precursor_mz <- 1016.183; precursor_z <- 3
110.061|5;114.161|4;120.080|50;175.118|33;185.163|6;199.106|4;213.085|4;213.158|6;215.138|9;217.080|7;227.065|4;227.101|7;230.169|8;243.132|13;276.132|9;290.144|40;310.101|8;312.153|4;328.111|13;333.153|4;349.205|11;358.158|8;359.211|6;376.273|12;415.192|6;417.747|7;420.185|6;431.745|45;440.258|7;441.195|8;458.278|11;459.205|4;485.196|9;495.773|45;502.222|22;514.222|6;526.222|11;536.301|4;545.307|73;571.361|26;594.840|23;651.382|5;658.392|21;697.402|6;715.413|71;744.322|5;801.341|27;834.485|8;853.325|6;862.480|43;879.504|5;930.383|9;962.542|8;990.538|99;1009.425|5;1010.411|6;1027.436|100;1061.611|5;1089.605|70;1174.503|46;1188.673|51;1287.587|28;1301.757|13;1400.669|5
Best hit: [TMT6plex]-EVLSGFQVVLEDTLLFPEGGGQPDDR (prob. 0.99)
PTMs: a TMT 6/10/11-plex tag on the N-terminus
Formula: C133[13C]4H213N32[15N]O45
Calculated monoisotopic mass: 3045.5498 Da
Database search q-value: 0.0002
Precursor neutral mass: 3045.527 Da
Residues the ladder does not order: E11-T13, G20-Q22, P23-D24
Peak annotations: {"120.080": "immonium F", "175.118": "y1", "185.163": "int VL-CO", "199.106": "int PE-CO", "213.085": "int PD", "213.158": "int VL", "215.138": "int TL", "217.080": "int DT", "227.101": "int PE", "230.169": "tag ion", "243.132": "int LE", "276.132": "int FQ", "290.144": "y2", "328.111": "int PDD", "333.153": "int GFQ", "358.158": "int LED", "359.211": "b1", "420.185": "int SGFQ", "458.278": "b2", "459.205": "int LEDT", "485.196": "y4-NH3", "502.222": "y4", "514.222": "y10 2+", "526.222": "int PEGGGQ", "571.361": "b3", "658.392": "b4", "697.402": "b5-H2O", "715.413": "b5", "744.322": "y7", "801.341": "y8", "834.485": "a6", "862.480": "b6", "930.383": "y9", "962.542": "a7", "990.538": "b7", "1009.425": "y10-H2O", "1010.411": "y10-NH3", "1027.436": "y10", "1061.611": "a8", "1089.605": "b8", "1174.503": "y11", "1188.673": "b9", "1287.587": "y12", "1301.757": "b10", "1400.669": "y13"}

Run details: Protein digestion was performed with trypsin. Fragmented using HCD.